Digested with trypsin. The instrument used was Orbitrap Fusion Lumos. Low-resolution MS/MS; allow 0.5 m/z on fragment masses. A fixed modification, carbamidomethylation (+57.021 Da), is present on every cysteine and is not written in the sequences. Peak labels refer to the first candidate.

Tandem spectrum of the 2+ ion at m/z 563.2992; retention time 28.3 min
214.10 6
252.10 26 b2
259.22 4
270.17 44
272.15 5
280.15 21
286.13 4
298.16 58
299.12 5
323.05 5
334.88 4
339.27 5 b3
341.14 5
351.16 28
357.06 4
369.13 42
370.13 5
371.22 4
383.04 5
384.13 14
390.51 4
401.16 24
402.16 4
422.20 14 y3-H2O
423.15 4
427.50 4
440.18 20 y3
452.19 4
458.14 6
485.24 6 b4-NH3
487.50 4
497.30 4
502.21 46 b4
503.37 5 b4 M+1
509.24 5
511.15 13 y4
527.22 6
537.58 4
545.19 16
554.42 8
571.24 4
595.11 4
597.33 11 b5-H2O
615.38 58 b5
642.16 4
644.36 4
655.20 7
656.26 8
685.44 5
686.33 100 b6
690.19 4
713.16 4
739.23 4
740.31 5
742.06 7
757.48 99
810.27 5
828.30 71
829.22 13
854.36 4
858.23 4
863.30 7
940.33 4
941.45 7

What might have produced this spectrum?
HNSYLAKHR, fairly high, 90%

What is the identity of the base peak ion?
Peak at m/z 686.33, assigned b6: the first 6 residues (HNSYLA), charge 1+.

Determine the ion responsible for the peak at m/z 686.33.
The peak at m/z 686.33 is the ion b6, which here means the first 6 residues (HNSYLA), charge 1+.

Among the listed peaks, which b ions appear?
b2, b3, b4, b5 and b6.